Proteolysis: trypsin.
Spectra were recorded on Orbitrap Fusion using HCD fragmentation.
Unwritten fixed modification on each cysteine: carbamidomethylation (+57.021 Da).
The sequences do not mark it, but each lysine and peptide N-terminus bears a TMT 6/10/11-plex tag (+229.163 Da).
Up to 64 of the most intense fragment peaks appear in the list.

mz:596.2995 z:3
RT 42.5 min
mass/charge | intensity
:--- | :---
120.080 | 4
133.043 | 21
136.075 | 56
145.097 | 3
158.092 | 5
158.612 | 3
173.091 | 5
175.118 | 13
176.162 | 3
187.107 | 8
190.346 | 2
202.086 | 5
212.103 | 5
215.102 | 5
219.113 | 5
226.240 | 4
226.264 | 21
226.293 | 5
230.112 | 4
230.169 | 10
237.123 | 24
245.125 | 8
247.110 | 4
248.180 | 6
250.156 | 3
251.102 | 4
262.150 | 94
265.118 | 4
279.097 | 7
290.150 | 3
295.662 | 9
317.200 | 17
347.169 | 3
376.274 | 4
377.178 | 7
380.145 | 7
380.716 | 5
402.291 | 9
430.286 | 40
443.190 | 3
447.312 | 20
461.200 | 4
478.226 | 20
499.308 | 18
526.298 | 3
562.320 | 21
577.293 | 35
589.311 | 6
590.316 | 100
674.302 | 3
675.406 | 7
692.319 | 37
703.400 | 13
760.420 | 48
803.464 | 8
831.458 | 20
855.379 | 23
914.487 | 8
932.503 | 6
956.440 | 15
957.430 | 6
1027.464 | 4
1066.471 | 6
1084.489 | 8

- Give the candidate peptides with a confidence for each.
  SLCIGATYDVTDSR [confident, 99%]

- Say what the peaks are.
  175.12 y1
262.15 y2
377.18 y3
478.23 y4
577.29 y5
692.32 y6
855.38 y7
1027.46 y9
1084.49 y10
317.20 b1
430.29 b2
590.32 b3
703.40 b4
760.42 b5
831.46 b6
932.50 b7
158.09 y1-17
245.13 y2-17
461.20 y4-17
1066.47 y10-18
914.49 b7-18
402.29 a2
562.32 a3
675.41 a4
803.46 a6
145.10 AT-28 internal
173.09 AT internal
187.11 DV-28 internal
212.10 GAT-18 internal
215.10 DV internal
230.11 GAT internal
237.12 TY-28 internal
251.10 YD-28 internal
265.12 TY internal
279.10 YD internal
380.15 TYD internal
133.04 imm C(cam)
136.08 imm Y
230.17 tag ion

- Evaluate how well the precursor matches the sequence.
  The calculated m/z is 596.2996, so the error is -0.2 ppm.

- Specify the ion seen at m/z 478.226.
  The signal at m/z 478.226 is annotated y4: the last 4 residues (TDSR), charge 1+.

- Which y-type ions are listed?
  y1, y2, y3, y4, y5, y6, y7, y9 and y10.